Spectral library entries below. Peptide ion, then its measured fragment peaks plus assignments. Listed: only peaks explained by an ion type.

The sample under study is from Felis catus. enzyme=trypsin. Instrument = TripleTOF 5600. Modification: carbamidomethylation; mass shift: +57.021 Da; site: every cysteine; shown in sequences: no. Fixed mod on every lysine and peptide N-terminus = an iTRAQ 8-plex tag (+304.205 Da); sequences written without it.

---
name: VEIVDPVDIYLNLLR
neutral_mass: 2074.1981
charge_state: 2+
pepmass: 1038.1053
mzs: [136.0769, 175.1197, 305.2130, 404.2769, 533.3264, 646.3975, 745.4659, 860.4842, 904.5573, 1029.6053, 1215.6940, 1429.8112]
intensities: [47.14, 19.86, 30.58, 100.00, 36.16, 52.36, 36.58, 55.79, 45.17, 16.69, 47.34, 41.08]
ann: ["immonium Y", "y1+", "cleaved tag", "b1+", "b2+", "b3+", "b4+", "b5+", "y7+", "precursor-NH3++", "y10+", "y12+"]
How sure: confident, 99%

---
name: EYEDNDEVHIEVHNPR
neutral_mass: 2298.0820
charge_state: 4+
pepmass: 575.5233
mzs: [102.0563, 110.0730, 136.0766, 175.1198, 272.1731, 305.2129, 386.2149, 434.2530, 501.2744, 523.2733, 597.3186, 622.3472, 751.3834, 864.4766, 1001.5339]
intensities: [16.44, 48.38, 89.56, 55.88, 18.49, 70.00, 17.37, 100.00, 86.53, 20.61, 25.18, 19.15, 46.93, 47.06, 26.65]
ann: ["immonium E", "immonium H", "immonium Y", "y1+", "y2+", "cleaved tag", "y3+", "b1+", "y8++", "y4+", "b2+", "y5+", "y6+", "y7+", "y8+"]
How sure: confident, 99%

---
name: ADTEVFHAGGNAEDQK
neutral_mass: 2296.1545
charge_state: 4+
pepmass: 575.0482
mzs: [110.0734, 451.3125, 491.2684, 552.7794, 562.3400, 592.3167, 702.3385, 967.5029, 1289.6243]
intensities: [77.80, 100.00, 29.50, 33.20, 41.55, 29.63, 36.23, 44.25, 66.41]
ann: ["immonium H", "y1+", "b2+", "b7++", "y2-NH3+", "b3+", "b11++", "b6+", "b10+"]
How sure: confident, 98%